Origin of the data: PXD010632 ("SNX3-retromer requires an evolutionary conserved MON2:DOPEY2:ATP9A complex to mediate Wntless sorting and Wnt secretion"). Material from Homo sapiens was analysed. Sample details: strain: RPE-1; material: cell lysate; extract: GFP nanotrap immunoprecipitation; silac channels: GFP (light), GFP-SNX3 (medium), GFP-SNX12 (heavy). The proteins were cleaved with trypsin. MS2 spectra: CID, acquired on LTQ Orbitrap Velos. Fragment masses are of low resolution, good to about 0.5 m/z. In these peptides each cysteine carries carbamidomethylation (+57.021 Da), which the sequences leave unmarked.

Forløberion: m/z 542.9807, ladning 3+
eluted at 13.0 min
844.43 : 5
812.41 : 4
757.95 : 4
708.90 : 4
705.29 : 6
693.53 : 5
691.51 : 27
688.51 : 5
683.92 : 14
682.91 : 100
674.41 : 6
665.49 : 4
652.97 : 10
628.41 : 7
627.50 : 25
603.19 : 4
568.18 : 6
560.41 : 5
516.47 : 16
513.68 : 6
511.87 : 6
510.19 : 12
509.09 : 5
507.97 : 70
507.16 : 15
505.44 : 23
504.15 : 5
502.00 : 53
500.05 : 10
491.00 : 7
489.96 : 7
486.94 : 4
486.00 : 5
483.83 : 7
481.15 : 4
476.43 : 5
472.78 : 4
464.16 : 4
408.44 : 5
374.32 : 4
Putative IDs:
* IK[+4.0251]QGLIHQHCQVR[+6.0201]: very strong, 99%
Elemental formula: C63[13C]6H113[2H]4N25O18S | Backbone bonds with an ion: 6 of 12 | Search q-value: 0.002 | Source protein: tRNA (32-2'-O)-methyltransferase regulator THADA (THADA, Q6YHU6) | Taxon: Homo sapiens
Fragment assignments: 374.32 b3; 505.44 y12^3; 516.47 a5; 568.18 y4; 627.50 y10^2; 674.41 b11^2; 691.51 y11^2; 705.29 y5